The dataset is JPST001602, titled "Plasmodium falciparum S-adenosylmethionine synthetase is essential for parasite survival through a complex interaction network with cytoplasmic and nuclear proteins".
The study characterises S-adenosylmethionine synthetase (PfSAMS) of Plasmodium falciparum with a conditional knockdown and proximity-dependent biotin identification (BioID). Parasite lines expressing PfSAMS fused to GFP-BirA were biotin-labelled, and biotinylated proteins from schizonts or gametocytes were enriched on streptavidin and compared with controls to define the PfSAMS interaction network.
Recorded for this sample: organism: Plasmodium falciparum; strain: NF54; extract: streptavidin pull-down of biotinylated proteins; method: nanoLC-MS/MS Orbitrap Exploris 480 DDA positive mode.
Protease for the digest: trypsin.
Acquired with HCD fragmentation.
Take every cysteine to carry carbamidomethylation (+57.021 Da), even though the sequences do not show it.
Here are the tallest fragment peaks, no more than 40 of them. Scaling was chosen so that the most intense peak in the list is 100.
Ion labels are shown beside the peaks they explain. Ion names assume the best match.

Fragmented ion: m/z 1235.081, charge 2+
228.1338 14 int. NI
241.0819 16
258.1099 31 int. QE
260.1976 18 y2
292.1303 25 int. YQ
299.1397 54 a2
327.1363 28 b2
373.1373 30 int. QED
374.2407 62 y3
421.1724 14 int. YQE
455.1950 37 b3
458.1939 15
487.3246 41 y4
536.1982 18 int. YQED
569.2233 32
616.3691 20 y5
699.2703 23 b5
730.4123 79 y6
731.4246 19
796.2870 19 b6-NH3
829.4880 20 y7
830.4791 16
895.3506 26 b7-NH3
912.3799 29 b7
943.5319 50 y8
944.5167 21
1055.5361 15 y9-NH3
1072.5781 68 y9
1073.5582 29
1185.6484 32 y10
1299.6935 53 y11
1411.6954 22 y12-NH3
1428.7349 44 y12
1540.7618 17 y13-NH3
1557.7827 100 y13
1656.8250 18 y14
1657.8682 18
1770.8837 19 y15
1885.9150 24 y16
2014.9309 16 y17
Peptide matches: {"YYQEDNVEENIENVNEINIK": "99%"}
Modifications: none
Molecular formula: C106H161N27O41
Bond coverage: 17 of 19
Stretches of unproven order: I19-K20